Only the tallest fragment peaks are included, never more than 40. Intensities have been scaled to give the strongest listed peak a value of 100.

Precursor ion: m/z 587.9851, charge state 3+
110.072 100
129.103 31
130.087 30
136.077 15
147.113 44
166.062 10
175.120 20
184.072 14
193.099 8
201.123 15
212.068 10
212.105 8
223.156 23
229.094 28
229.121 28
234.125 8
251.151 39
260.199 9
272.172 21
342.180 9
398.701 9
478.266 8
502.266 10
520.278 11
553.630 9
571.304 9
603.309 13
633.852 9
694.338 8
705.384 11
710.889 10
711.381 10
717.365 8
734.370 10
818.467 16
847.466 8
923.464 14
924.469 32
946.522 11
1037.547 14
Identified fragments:
y1 +K	147.113
y2 +I	260.199
y6	705.384
y7 +I	818.467
y8 2+ +H	478.266
y12 2+	710.889
b2 +NN	229.094
b3 +L	342.180
b6 +HQS	694.338
y1-H2O	129.103
y1-NH3	130.087
y11-NH3 2+	633.852
b2-NH3	212.068
b9-H2O 2+	520.278
int(SI)	201.123
int(LH-CO)	223.156
int(LH)	251.151
imm H	110.072
Assignment: NNLHQSIHIQDTTIK (confident, 99%)
Calculated mass: 1760.9169 Da; Precursor error: +9.4 ppm; Matched intensity: 59%; Backbone bonds with an ion: 8 of 14; Species: Saccharomyces cerevisiae; Precursor neutral mass: 1760.933 Da

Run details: The sample material stems from Saccharomyces cerevisiae. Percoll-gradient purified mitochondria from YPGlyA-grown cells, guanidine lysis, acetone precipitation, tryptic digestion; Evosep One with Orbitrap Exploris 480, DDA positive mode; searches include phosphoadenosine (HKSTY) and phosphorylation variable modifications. Sample conditions: material: mitochondria; genotype: fmp40 deletion; method: Orbitrap Exploris 480, DDA positive mode. Digestion of the proteins employed trypsin. Tandem mass spectra were obtained by HCD.